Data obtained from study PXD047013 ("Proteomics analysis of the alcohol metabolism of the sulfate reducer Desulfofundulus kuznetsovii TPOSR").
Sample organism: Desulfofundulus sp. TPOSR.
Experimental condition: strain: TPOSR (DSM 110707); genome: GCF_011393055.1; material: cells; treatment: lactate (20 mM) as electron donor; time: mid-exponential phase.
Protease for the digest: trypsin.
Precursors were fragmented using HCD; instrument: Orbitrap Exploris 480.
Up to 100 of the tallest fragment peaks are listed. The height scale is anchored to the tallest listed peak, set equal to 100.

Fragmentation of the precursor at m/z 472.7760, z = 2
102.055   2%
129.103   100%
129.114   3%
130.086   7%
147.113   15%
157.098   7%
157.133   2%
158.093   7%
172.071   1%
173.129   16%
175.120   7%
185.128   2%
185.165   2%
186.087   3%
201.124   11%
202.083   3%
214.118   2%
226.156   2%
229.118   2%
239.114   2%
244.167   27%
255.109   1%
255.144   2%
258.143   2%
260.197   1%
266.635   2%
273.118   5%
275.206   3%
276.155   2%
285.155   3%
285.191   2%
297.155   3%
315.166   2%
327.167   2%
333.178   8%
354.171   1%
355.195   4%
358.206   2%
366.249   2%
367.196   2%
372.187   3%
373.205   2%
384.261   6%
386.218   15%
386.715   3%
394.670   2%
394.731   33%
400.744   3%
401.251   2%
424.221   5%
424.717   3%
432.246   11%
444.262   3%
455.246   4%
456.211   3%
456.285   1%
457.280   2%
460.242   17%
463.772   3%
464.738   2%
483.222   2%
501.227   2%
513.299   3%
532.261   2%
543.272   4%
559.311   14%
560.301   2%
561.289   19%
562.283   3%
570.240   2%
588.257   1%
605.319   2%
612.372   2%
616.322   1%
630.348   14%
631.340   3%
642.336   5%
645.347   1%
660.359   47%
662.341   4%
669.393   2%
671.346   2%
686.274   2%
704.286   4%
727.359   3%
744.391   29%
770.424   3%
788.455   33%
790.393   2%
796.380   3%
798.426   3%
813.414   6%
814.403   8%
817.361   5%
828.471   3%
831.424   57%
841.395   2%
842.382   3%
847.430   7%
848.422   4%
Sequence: GVKVEVGEK, probability 0.99
Modifications: none | Elemental formula: C41H73N11O14 | Calculated mass: 943.5338 Da | Mass error: +3.8 ppm | Explained intensity: 47% | Bonds covered: 8 of 8 | Precursor neutral mass: 943.537 Da | Stretches of unproven order: none
Fragment assignments:
147.113,y1
276.155,y2
333.178,y3
432.246,y4
561.289,y5
660.359,y6
788.455,y7
394.731,y7^2+
444.262,y8^2+
157.098,b2
285.191,b3
384.261,b4
513.299,b5
612.372,b6
669.393,b7
130.086,y1-NH3
258.143,y2-H2O
315.166,y3-H2O
543.272,y5-H2O
386.218,y7-NH3^2+
366.249,b4-H2O
129.103,a2
463.772,precursor-H2O^2+
229.118,int. VE
456.285,int. VKVE
102.055,E immonium
Further peaks fit a co-eluting peptide: ISNAVSEPK [z=2] - b2 201.124, y2 244.167, y4 460.242, y5 559.311, y6 630.348, y7 744.391, y8 831.424